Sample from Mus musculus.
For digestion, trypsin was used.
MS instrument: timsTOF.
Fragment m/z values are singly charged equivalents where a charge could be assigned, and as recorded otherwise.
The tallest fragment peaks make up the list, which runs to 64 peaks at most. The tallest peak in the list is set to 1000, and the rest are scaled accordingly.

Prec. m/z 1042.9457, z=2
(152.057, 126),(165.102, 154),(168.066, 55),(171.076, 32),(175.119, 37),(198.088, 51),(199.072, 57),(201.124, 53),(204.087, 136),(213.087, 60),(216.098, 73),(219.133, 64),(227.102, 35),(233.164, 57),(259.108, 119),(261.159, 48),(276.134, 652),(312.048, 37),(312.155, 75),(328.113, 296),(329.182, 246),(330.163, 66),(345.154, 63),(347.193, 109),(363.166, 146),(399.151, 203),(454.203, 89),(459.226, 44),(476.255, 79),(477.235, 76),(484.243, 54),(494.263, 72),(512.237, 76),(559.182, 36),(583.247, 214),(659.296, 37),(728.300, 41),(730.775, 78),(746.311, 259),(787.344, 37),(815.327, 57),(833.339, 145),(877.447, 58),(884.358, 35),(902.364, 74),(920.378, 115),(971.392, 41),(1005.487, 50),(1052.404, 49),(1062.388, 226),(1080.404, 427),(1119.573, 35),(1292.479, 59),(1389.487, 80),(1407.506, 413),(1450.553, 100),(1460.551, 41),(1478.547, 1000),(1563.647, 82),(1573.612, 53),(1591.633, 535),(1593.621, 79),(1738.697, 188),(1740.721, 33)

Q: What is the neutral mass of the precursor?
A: That works out to 2083.877 Da: (m/z − 1.00728) × 2.

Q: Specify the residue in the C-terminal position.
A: That is leucine or isoleucine (L/I).

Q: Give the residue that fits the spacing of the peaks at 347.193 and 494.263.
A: Peak-to-peak difference 147.070; matches phenylalanine (F), residue mass 147.068.

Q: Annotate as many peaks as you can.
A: 219.133 (y2 +SL) | 347.193 (y3 +Q) | 494.263 (y4 +F) | 1005.487 (y9) | 454.203 (b5) | 583.247 (b6 +E) | 746.311 (b7 +Y) | 833.339 (b8 +S) | 920.378 (b9 +S) | 1080.404 (b10 +C[Carbamidomethyl]) | 1292.479 (b12 +PD) | 1407.506 (b13 +D) | 1478.547 (b14 +A) | 1591.633 (b15 +I) | 1738.697 (b16 +F) | 201.124 (y2-H2O) | 329.182 (y3-H2O) | 330.163 (y3-NH3) | 476.255 (y4-H2O) | 477.235 (y4-NH3) | 728.300 (b7-H2O) | 815.327 (b8-H2O) | 902.364 (b9-H2O) | 1062.388 (b10-H2O) | 1389.487 (b13-H2O) | 1460.551 (b14-H2O) | 730.775 (b14-H2O²⁺) | 1573.612 (b15-H2O) | 1052.404 (a10) | 1450.553 (a14) | 198.088 (int(QS-H2O)) | 213.087 (int(PD)) | 216.098 (int(QS)) | 233.164 (int(IF-CO)) | 261.159 (int(IF)) | 276.134 (int(FQ)) | 328.113 (int(PDD)) | 345.154 (int(FQS-H2O)) | 363.166 (int(FQS)) | 399.151 (int(PDDA)) | 512.237 (int(PDDAI))

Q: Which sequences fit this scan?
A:
* SGTAHEYSSC[Carbamidomethyl]PDDAIFQSL [confident, 98%]

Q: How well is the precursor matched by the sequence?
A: Error in ppm: -1.2 (calculated m/z 1042.9469).

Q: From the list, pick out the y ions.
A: y2, y3, y4 and y9.

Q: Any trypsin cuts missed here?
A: None.

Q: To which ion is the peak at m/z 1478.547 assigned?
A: The ion b14 gives the peak at m/z 1478.547; it corresponds to the first 14 residues (SGTAHEYSSCPDDA), charge 1+.